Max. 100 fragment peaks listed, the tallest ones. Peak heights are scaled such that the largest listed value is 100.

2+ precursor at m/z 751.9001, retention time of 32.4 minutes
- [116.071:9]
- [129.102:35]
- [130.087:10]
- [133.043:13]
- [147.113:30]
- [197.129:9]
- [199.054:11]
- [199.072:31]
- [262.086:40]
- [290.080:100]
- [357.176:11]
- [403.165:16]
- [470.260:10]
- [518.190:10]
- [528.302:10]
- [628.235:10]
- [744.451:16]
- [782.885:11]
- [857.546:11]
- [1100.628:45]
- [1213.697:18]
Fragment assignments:
* 129.102 = y1-H2O
* 130.087 = y1-NH3
* 133.043 = a1
* 147.113 = y1
* 262.086 = a2
* 290.080 = b2
* 357.176 = internal-LDQ
* 403.165 = b3
* 470.260 = internal-LDQL
* 518.190 = b4
* 628.235 = b5-H2O
* 744.451 = y6
* 857.546 = y7
* 1100.628 = y9
* 1213.697 = y10
Putative peptide: C[Carbamidomethyl]ELDQLLQDKIK 99%
Mods: carbamidomethylation on C1
Chemical formula: C64H111N17O22S
Monoisotopic mass: 1501.7810 Da
Error: +3.1 ppm
Matched intensity: 82%
Bonds covered: 6 of 11
Protein: Putative ATP-dependent RNA helicase DHX57 (DHX57, Q6P158)
Location: 1349-1360
Protein's organism: Homo sapiens
Precursor neutral mass: 1501.786 Da
Order not fixed by the main ion series: C1-E2, L7-I11

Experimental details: The sample was taken from Homo sapiens. Sample details: strain: 5-8F nasopharyngeal carcinoma cell line; material: cell lysate; health: nasopharyngeal carcinoma; extract: anti-EphA2 co-immunoprecipitate, SDS-PAGE in-gel tryptic digest. Proteolysis was carried out with trypsin. Fragmentation: HCD; instrument: Q Exactive.